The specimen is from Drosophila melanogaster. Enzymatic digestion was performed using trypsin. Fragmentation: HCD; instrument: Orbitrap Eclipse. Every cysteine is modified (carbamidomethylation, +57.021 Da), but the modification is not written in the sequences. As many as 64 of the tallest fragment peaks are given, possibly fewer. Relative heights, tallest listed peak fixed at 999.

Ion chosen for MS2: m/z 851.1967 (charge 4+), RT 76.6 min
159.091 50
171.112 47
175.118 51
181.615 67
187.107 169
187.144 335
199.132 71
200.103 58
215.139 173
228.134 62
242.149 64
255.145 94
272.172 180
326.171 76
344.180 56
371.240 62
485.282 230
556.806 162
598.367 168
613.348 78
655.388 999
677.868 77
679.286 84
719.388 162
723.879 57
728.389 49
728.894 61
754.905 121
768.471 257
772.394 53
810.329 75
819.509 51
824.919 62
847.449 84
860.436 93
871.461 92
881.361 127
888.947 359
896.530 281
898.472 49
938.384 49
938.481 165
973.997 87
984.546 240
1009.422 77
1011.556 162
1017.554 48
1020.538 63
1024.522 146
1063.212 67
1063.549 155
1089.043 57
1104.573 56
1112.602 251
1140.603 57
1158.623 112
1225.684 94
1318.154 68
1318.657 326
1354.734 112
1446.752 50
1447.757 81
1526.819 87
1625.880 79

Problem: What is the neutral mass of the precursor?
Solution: 3400.758 Da, found by subtracting 1.00728 from the m/z and multiplying the difference by 4.

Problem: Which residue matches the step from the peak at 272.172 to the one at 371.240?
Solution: The gap equals 99.068 and corresponds to valine (V), which has a residue mass of 99.068.

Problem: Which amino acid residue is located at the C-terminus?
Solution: The residue is arginine (R).

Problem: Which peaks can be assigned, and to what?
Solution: 171.11 is int(AV); 175.12 is y1; 187.14 is a2; 200.10 is int(GAA); 215.14 is b2; 228.13 is int(IN); 242.15 is int(IQ); 255.15 is y2-NH3; 272.17 is y2; 326.17 is b3-H2O; 344.18 is b3; 371.24 is y3; 485.28 is y4; 556.81 is b10^2; 598.37 is y5; 613.35 is b11^2; 655.39 is y6; 677.87 is b12^2; 719.39 is b13-H2O^2; 723.88 is y13^2; 728.39 is b13^2; 728.89 is b13^2+i; 754.91 is b14-H2O^2; 768.47 is y7; 772.39 is b7; 824.92 is y15^2; 860.44 is y16^2; 871.46 is b8; 888.95 is y17^2; 896.53 is y9; 938.48 is y18^2; 974.00 is y19^2; 984.55 is b9; 1011.56 is y10; 1024.52 is y20^2; 1063.21 is y30^3; 1063.55 is y30^3+i; 1089.04 is y21^2; 1112.60 is b10; 1158.62 is y11; 1225.68 is b11; 1318.66 is y12; 1354.73 is b12; 1446.75 is y13; 1447.76 is y13+i; 1526.82 is b14; 1625.88 is b15

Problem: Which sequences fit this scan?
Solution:
#1 TLENGTRVIQLETAVGAAMKCFDGAIGINVPR [confident, 99%]